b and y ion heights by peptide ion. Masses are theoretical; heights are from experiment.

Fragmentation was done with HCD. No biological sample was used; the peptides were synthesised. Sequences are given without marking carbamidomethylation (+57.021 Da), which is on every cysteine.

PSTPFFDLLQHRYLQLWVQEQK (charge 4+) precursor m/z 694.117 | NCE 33
147.1128(28) y(1)
185.0921(27) b(2)
275.1714(20) y(2)
286.1397(13) b(3)
404.2140(15) y(3)
409.2138(7) y(6)²⁺
530.2609(14) b(5)
532.2725(39) y(4)
534.9403(9) b(13)³⁺
615.3212(14) b(15)³⁺
631.3409(51) y(5)
653.0159(11) b(16)³⁺
715.0423(9) b(17)³⁺
745.9094(14) y(11)²⁺
748.7357(8) y(17)³⁺
792.3563(32) b(7)
797.7585(21) y(18)³⁺
814.4388(45) y(12)²⁺
817.4203(52) y(6)
830.1094(100) y(19)³⁺
858.4489(13) b(14)²⁺
863.7919(21) y(20)³⁺
878.4681(51) y(13)²⁺
905.4404(9) b(8)
922.4781(36) b(15)²⁺
930.5043(32) y(7)
935.0101(42) y(14)²⁺
979.0201(32) b(16)²⁺
991.5522(26) y(15)²⁺
1049.0657(29) y(16)²⁺
1058.5629(12) y(8)
1122.5999(55) y(17)²⁺
1196.1340(28) y(18)²⁺
1244.6604(16) y(19)²⁺

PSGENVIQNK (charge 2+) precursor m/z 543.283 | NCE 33
147.1128(22) y(1)
185.0921(41) b(2)
242.1135(9) b(3)
261.1557(44) y(2)
371.1561(22) b(4)
389.2143(31) y(3)
485.1991(16) b(5)
494.7565(3) y(9)²⁺
502.2984(48) y(4)
584.2675(45) b(6)
601.3668(15) y(5)
697.3515(17) b(7)
715.4097(23) y(6)
825.4101(8) b(8)
844.4523(7) y(7)
901.4738(58) y(8)
939.4531(3) b(9)
988.5058(100) y(9)

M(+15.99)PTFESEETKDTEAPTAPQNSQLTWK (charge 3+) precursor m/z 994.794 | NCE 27
147.1128(5) y(1)
245.0954(14) b(2)
333.1921(9) y(2)
434.2398(8) y(3)
493.2115(4) b(4)
547.3239(5) y(4)
551.2880(30) y(9)²⁺
586.8066(8) y(10)²⁺
622.2542(6) b(5)
685.8568(56) y(12)²⁺
721.3754(11) y(13)²⁺
771.3192(9) b(13)²⁺
806.8378(24) b(14)²⁺
836.4205(4) y(15)²⁺
855.3642(5) b(15)²⁺
876.4574(6) y(7)
905.8880(9) b(16)²⁺
941.4066(24) b(17)²⁺
957.9814(5) y(17)²⁺
1004.5160(5) y(8)
1008.5052(6) y(18)²⁺
1068.4191(4) b(9)
1101.5687(100) y(9)
1172.6058(15) y(10)
1181.0638(7) y(21)²⁺
1196.5140(4) b(10)
1245.5852(13) y(22)²⁺
1273.6536(11) y(11)
1319.1194(11) y(23)²⁺
1325.5948(5) b(24)²⁺
1369.6432(8) y(24)²⁺
1370.7063(66) y(12)
1441.7434(7) y(13)
1612.6683(11) b(14)

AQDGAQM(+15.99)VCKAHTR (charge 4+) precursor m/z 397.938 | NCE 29
175.1190(19) y(1)
200.1030(64) b(2)
276.1666(21) y(2)
306.6824(17) y(5)²⁺
372.1514(16) b(4)
386.6978(88) y(6)²⁺
406.5341(27) y(10)³⁺
413.2256(39) y(3)
425.5413(42) y(11)³⁺
436.2320(64) y(7)²⁺
463.8836(69) y(12)³⁺
484.2627(56) y(4)
509.7497(100) y(8)²⁺
573.7790(65) y(9)²⁺
609.2975(27) y(10)²⁺
612.3576(16) y(5)
637.8082(30) y(11)²⁺
772.3882(17) y(6)

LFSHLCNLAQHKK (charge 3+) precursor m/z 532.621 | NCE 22
147.1128(6) y(1)
261.1598(14) b(2)
275.2078(2) y(2)
306.1848(1) y(5)²⁺
348.1918(2) b(3)
362.7269(2) y(6)²⁺
379.6863(1) b(6)²⁺
412.2667(3) y(3)
436.7078(3) b(7)²⁺
485.2507(4) b(4)
493.2498(4) b(8)²⁺
499.7636(4) y(8)²⁺
528.7684(1) b(9)²⁺
540.3253(7) y(4)
556.3057(8) y(9)²⁺
598.3348(2) b(5)
611.3624(14) y(5)
624.8351(16) y(10)²⁺
661.3271(4) b(11)²⁺
668.3511(100) y(11)²⁺
725.3746(10) b(12)²⁺
741.8854(28) y(12)²⁺
758.3654(1) b(6)
872.4083(6) b(7)
985.4924(2) b(8)

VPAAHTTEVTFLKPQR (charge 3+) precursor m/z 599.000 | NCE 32
175.1190(15) y(1)
197.1284(20) b(2)
200.6188(1) y(3)²⁺
264.6663(8) y(4)²⁺
268.1656(11) b(3)
303.1775(2) y(2)
321.2083(7) y(5)²⁺
339.2027(8) b(4)
394.7425(14) y(6)²⁺
400.2303(100) y(3)
404.2034(11) b(8)²⁺
445.2664(15) y(7)²⁺
453.7376(3) b(9)²⁺
476.2616(5) b(5)
494.8005(10) y(8)²⁺
528.3253(50) y(4)
559.3218(4) y(9)²⁺
577.3093(3) b(6)
577.7957(2) b(11)²⁺
609.8457(9) y(10)²⁺
641.4093(42) y(5)
660.3695(27) y(11)²⁺
678.3569(2) b(7)
698.3852(1) b(13)²⁺
728.8990(34) y(12)²⁺
746.9116(2) b(14)²⁺
764.4175(18) y(13)²⁺
788.4777(29) y(6)
799.9361(32) y(14)²⁺
807.3995(19) b(8)
848.4625(21) y(15)²⁺
889.5254(25) y(7)
906.4680(8) b(9)
988.5938(7) y(8)
1007.5156(6) b(10)
1117.6365(5) y(9)
1154.5841(4) b(11)
1218.6841(9) y(10)
1267.6681(3) b(12)
1319.7318(9) y(11)

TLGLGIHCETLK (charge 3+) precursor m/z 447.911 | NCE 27
147.1128(12) y(1)
215.1390(16) b(2)
260.1969(4) y(2)
272.1605(2) b(3)
361.2445(3) y(3)
394.1920(15) y(6)²⁺
450.7340(3) y(7)²⁺
479.2448(26) y(8)²⁺
490.2871(3) y(4)
535.7868(11) y(9)²⁺
564.2975(100) y(10)²⁺
620.8395(15) y(11)²⁺
650.3178(15) y(5)
787.3767(27) y(6)
900.4608(3) y(7)
957.4822(11) y(8)
981.4822(5) b(9)
1070.5663(1) y(9)

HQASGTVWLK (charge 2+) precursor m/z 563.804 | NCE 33
147.1128(73) y(1)
260.1969(59) y(2)
266.1248(100) b(2)
291.6352(1) b(6)²⁺
337.1619(14) b(3)
395.7265(1) y(7)²⁺
424.1939(5) b(4)
434.2090(10) b(8)²⁺
446.2762(56) y(3)
481.2154(3) b(5)
490.7511(1) b(9)²⁺
495.2744(3) y(9)²⁺
545.3446(9) y(4)
582.2631(19) b(6)
646.3923(3) y(5)
681.3315(86) b(7)
703.4138(8) y(6)
790.4457(26) y(7)
861.4828(95) y(8)
867.4108(48) b(8)
980.4948(13) b(9)
989.5414(39) y(9)

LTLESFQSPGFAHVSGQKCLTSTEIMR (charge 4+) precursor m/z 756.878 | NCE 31
175.1190(9) y(1)
215.1390(56) b(2)
306.1594(1) y(2)
328.2231(1) b(3)
419.2435(5) y(3)
457.2657(6) b(4)
537.2727(2) y(14)³⁺
544.2977(2) b(5)
548.2861(2) y(4)
619.8152(7) y(10)²⁺
649.3338(7) y(5)
691.3661(5) b(6)
692.3387(5) b(19)³⁺
707.0190(25) y(19)³⁺
708.3513(2) b(13)²⁺
730.0334(2) b(20)³⁺
736.0296(22) y(20)³⁺
736.3658(48) y(6)
755.8713(12) y(13)²⁺
757.8856(24) b(14)²⁺
778.7158(4) y(21)³⁺
801.4016(2) b(15)²⁺
805.4055(10) y(14)²⁺
827.7386(5) y(22)³⁺
837.4135(30) y(7)
856.7493(10) y(23)³⁺
873.9349(15) y(15)²⁺
899.7635(4) y(24)³⁺
906.4567(2) b(8)
909.4535(13) y(16)²⁺
937.4582(5) y(25)³⁺
950.4976(15) y(8)
1011.4984(10) y(18)²⁺
1060.0248(58) y(19)²⁺
1060.5310(100) b(10)
1094.5464(2) b(20)²⁺
1103.5408(41) y(20)²⁺
1110.5282(15) y(9)
1167.5701(6) y(21)²⁺
1238.6232(4) y(10)
1241.1042(4) y(22)²⁺
1284.6204(2) y(23)²⁺
1510.7352(6) y(13)

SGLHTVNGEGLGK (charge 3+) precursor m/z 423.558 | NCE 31
145.0608(15) b(2)
147.1128(20) y(1)
159.1128(3) y(3)²⁺
187.6235(2) y(4)²⁺
204.1343(77) y(2)
248.6293(5) b(5)²⁺
258.1448(3) b(3)
280.6556(2) y(6)²⁺
298.1635(1) b(6)²⁺
317.2183(14) y(3)
355.1850(2) b(7)²⁺
374.2398(100) y(4)
383.6957(4) b(8)²⁺
395.2037(15) b(4)
496.2514(25) b(5)
503.2824(16) y(5)
506.2645(13) y(10)²⁺
560.3038(52) y(6)
562.8066(3) y(11)²⁺
591.3173(9) y(12)²⁺
595.3198(16) b(6)
674.3468(31) y(7)
709.3628(7) b(7)
766.3842(17) b(8)
773.4152(3) y(8)
874.4629(10) y(9)